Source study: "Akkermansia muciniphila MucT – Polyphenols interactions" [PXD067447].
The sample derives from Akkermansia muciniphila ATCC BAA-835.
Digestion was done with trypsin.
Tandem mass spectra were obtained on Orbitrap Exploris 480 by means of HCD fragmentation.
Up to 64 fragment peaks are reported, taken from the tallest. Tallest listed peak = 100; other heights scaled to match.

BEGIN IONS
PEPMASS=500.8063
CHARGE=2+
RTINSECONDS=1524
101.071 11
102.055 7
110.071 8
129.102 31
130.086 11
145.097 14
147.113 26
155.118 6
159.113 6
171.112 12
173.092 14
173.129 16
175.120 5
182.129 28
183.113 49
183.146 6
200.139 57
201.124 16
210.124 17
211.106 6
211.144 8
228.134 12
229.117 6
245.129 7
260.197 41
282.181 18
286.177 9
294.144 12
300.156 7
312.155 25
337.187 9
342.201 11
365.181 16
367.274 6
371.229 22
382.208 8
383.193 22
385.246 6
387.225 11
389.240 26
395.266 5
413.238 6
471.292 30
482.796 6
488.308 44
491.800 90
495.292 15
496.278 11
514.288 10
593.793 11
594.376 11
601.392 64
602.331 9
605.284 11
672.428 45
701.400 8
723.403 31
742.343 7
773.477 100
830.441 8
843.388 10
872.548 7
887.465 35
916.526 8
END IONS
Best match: QVTALVELK (near certain)
Theoretical neutral mass: 999.5964 Da; Error: +1.6 ppm; Matched intensity: 72%; From protein: Polyphosphate kinase (ppk, B2UQN5); Location: 387-395; Observed mass: 999.598 Da; Order not shown by the fragments: none
Peaks accounted for: 101.071 [a1] | 102.055 [imm E] | 129.102 [y1-H2O] | 130.086 [y1-NH3] | 145.097 [TA-CO internal] | 147.113 [y1] | 173.092 [TA internal] | 173.129 [VT-CO internal] | 183.113 [VT-H2O internal] | 200.139 [a2] | 201.124 [VT internal] | 210.124 [b2-H2O] | 211.106 [b2-NH3] | 228.134 [b2] | 229.117 [VE internal] | 260.197 [y2] | 286.177 [TAL internal] | 312.155 [b3-NH3] | 342.201 [LVE internal] | 371.229 [y3-H2O] | 382.208 [b4-H2O] | 383.193 [b4-NH3] | 385.246 [VTAL internal] | 389.240 [y3] | 413.238 [ALVE internal] | 488.308 [y4] | 491.800 [precursor-H2O++] | 495.292 [b5-H2O] | 496.278 [b5-NH3] | 601.392 [y5] | 672.428 [y6] | 723.403 [b7-H2O] | 773.477 [y7] | 872.548 [y8]